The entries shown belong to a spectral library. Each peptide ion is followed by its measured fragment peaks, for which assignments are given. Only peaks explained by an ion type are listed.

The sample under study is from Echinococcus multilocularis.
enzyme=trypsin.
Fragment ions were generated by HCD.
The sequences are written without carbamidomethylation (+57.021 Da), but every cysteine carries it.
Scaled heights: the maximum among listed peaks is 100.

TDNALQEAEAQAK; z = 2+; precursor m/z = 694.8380
101.071 46 = imm. Q
129.102 63 = y1-18
147.113 35 = y1
158.092 27 = int(NA-28)
186.087 27 = int(NA)
189.087 24 = a2
200.103 27 = int(AQ)
217.082 58 = b2
218.150 36 = y2
299.171 24 = int(NAL)
301.115 24 = int(DNA)
329.182 22 = y3-17
331.125 76 = b3
346.208 25 = y3
374.167 24 = a4
402.162 89 = b4
417.245 63 = y4
546.293 30 = y5
617.325 63 = y6
746.368 76 = y7
856.414 24 = y8-18
857.401 78 = y8-17
874.425 76 = y8
987.514 100 = y9
Posterior probability: 99%

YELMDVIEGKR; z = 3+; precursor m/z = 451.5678
102.056 11 = imm. E
104.053 7 = imm. M
136.076 100 = imm. Y
175.120 26 = y1
215.139 20 = int(EL-28)
243.134 5 = int(EL)
247.074 6 = int(MD)
265.118 26 = a2
293.113 13 = b2
360.160 8 = int(LMD)
360.234 15 = y3
489.278 21 = y4
602.363 25 = y5
701.431 15 = y6
816.458 25 = y7
947.495 9 = y8
Posterior probability: 99%

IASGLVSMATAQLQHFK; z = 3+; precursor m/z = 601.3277
129.103 100 = y1-18
147.113 24 = y1
157.134 98 = a2
185.129 69 = b2
258.144 63 = int(SGL)
294.180 28 = y2
301.187 26 = a4
329.184 24 = b4
431.241 44 = y3
672.388 26 = y5
871.484 35 = y7
972.527 55 = y8
1043.571 44 = y9
1261.634 48 = y11
Posterior probability: 99%